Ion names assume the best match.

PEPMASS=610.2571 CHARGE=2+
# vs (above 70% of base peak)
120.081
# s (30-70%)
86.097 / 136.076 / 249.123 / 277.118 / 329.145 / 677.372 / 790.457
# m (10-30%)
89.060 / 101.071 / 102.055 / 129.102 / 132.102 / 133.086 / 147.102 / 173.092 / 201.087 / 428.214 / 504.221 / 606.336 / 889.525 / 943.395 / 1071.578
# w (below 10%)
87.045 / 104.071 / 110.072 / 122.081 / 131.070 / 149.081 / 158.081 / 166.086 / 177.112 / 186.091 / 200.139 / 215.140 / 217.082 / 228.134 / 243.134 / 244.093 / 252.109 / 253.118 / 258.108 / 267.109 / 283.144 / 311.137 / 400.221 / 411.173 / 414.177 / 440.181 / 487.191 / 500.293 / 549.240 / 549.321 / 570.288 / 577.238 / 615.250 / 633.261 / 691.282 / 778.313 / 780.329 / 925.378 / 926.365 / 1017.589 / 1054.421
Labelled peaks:
102.055  Imm-E
110.072  Imm-H
120.081  Imm-F
136.076  Imm-Y
166.086  y1+
249.123  a2+
253.118  y2+
277.118  b2+
414.177  internal FEH
440.181  b3+
487.191  y4-NH3+
504.221  y4+
577.238  internal YFEH
615.250  y5-H2O+
633.261  y5+
780.329  y6+
925.378  y7-H2O+
926.365  y7-NH3+
943.395  y7+
1054.421  b8+
Proposed peptide: FEYFEHNSF, near certain
Calculated mass: 1218.4982 Da
Explained intensity: 42%
From protein: Unconventional myosin-VI (MYO6, Q9UM54)
Organism: Homo sapiens
Probable co-eluting peptide: AEQVIAGFNRL (2+), giving y1+ 132.102, b2+ 201.087, b3+ 329.145, b4+ 428.214, y5+ 606.336, y6+ 677.372, y7+ 790.457, y8+ 889.525, y9+ 1017.589

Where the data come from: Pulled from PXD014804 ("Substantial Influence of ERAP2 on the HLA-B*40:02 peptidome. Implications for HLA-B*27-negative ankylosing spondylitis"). The sample derives from Homo sapiens. HLA class I peptides immunopurified from 1x10^9 cells with W6/32 antibody, eluted with 1% TFA, 5 kDa filtered; Reprosil C18-Aqua capillary column, 180 min 7-40% acetonitrile gradient, Q Exactive Plus data-dependent MS/MS. Recorded for this sample: strain: HMy2.C1R transfected with HLA-B*40:02; material: B lymphoblastoid cells; extract: HLA class I-bound peptides (W6/32 immunoaffinity, acid elution). Peptides analyzed as is, no protease digest. The fragmentation method was HCD.